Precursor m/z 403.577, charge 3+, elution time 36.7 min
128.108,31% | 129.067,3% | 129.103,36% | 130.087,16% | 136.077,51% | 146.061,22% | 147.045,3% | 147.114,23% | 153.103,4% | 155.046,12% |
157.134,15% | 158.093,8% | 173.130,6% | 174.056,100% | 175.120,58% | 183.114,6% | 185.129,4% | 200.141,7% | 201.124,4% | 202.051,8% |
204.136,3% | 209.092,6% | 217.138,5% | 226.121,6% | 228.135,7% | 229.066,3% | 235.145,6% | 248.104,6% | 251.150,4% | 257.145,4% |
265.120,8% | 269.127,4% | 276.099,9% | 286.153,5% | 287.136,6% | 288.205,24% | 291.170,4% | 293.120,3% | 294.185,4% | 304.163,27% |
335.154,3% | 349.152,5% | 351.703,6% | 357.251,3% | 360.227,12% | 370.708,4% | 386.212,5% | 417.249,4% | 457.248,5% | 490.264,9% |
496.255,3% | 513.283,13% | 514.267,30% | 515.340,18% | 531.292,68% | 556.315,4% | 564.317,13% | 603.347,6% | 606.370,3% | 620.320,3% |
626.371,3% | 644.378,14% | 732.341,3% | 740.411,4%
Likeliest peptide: KNLIHLAQSGK, very likely, 90%
Molecular formula: C53H93N17O15; Explained intensity: 14%; Backbone bonds with an ion: 6 of 10; Protein match: Lipase (A0A8R2R965); Precursor neutral mass: 1207.709 Da; Order not shown by the fragments: K1-I4, A7-Q8
Marked peaks:
128.108,31% "?" | 129.067,3% "?" | 129.103,36% "y1-H2O" | 130.087,16% "y1-NH3" | 136.077,51% "?" | 146.061,22% "?" | 147.045,3% "?" | 147.114,23% "y1" | 153.103,4% "?" | 155.046,12% "?" |
157.134,15% "?" | 158.093,8% "?" | 173.130,6% "?" | 174.056,100% "?" | 175.120,58% "?" | 183.114,6% "?" | 185.129,4% "?" | 200.141,7% "?" | 201.124,4% "?" | 202.051,8% "?" |
204.136,3% "y2" | 209.092,6% "?" | 217.138,5% "?" | 226.121,6% "b2-NH3" | 228.135,7% "?" | 229.066,3% "?" | 235.145,6% "?" | 248.104,6% "?" | 251.150,4% "?" | 257.145,4% "?" |
265.120,8% "?" | 269.127,4% "?" | 276.099,9% "?" | 286.153,5% "?" | 287.136,6% "?" | 288.205,24% "?" | 291.170,4% "y3" | 293.120,3% "?" | 294.185,4% "?" | 304.163,27% "?" |
335.154,3% "?" | 349.152,5% "?" | 351.703,6% "?" | 357.251,3% "?" | 360.227,12% "?" | 370.708,4% "y7²⁺" | 386.212,5% "?" | 417.249,4% "?" | 457.248,5% "?" | 490.264,9% "y5" |
496.255,3% "?" | 513.283,13% "?" | 514.267,30% "?" | 515.340,18% "?" | 531.292,68% "?" | 556.315,4% "?" | 564.317,13% "?" | 603.347,6% "y6" | 606.370,3% "b5" | 620.320,3% "?" |
626.371,3% "?" | 644.378,14% "?" | 732.341,3% "?" | 740.411,4% "y7"

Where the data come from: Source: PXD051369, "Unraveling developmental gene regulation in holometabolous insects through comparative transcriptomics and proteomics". Sampled organism(s): Bombyx mori. Recorded for this sample: material: whole animal; time: egg, freshly laid (white); stage: egg. The proteins had been digested by trypsin. Spectra were acquired by HCD fragmentation; the instrument was Orbitrap Exploris 480.